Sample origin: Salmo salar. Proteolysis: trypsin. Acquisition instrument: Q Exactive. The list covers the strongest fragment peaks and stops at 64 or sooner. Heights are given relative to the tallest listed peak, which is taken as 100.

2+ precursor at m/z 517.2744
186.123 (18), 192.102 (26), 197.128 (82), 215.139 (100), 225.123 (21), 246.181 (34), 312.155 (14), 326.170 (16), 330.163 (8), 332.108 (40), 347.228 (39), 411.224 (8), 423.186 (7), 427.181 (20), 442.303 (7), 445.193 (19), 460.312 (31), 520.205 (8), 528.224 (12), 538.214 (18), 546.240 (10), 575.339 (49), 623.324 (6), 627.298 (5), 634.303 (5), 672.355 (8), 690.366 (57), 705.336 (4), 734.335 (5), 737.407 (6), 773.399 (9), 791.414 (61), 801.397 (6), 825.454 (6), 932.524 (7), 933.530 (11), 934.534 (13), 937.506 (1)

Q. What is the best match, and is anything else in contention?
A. {"ELTDDLTVK": "99%"}

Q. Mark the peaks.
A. 215.139 -> a(2), 225.123 -> b(2)-18, 246.181 -> y(2), 312.155 -> internal LTD-18, 326.170 -> b(3)-18, 330.163 -> internal LTD, 332.108 -> internal TDD, 347.228 -> y(3), 442.303 -> y(4)-18, 445.193 -> internal LTDD, 460.312 -> y(4), 575.339 -> y(5), 672.355 -> y(6)-18, 690.366 -> y(6), 773.399 -> y(7)-18, 791.414 -> y(7)

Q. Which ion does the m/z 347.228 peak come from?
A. For m/z 347.228, the assignment is y(3): the last 3 residues (TVK), charge 1+.

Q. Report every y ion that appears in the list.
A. y2, y3, y4, y5, y6 and y7.